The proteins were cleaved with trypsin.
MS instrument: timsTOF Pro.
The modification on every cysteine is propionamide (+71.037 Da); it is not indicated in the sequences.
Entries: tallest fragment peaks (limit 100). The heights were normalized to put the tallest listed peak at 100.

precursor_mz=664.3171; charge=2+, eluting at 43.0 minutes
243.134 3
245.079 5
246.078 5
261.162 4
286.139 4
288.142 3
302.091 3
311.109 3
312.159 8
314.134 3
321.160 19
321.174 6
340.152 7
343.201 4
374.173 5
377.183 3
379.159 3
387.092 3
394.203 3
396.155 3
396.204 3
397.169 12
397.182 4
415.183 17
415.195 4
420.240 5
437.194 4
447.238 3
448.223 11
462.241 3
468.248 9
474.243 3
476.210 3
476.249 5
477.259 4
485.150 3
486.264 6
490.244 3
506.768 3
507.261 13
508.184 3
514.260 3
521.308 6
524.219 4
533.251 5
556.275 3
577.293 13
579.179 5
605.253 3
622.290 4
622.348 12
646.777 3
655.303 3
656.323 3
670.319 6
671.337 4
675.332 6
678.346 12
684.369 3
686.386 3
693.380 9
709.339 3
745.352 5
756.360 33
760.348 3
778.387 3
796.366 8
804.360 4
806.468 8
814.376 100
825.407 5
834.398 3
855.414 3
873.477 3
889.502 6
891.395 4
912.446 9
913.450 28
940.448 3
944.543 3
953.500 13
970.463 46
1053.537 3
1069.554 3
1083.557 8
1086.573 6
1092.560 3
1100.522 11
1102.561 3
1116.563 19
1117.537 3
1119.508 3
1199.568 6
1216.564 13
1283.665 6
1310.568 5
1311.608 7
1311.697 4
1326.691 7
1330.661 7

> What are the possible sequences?
- EDIGVGSYSVCK: high, 99%

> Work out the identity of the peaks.
- b2, 245.079
- DIG internal, 286.139
- y2, 321.160
- b3-H2O, 340.152
- b4-H2O, 397.169
- b4, 415.183
- y8-H2O²⁺, 448.223
- y4, 507.261
- b5, 514.260
- YSVC internal, 524.219
- precursor-H2O²⁺, 655.303
- y5, 670.319
- y7-H2O, 796.366
- y7, 814.376
- y8, 913.450
- y9, 970.463
- y10, 1083.557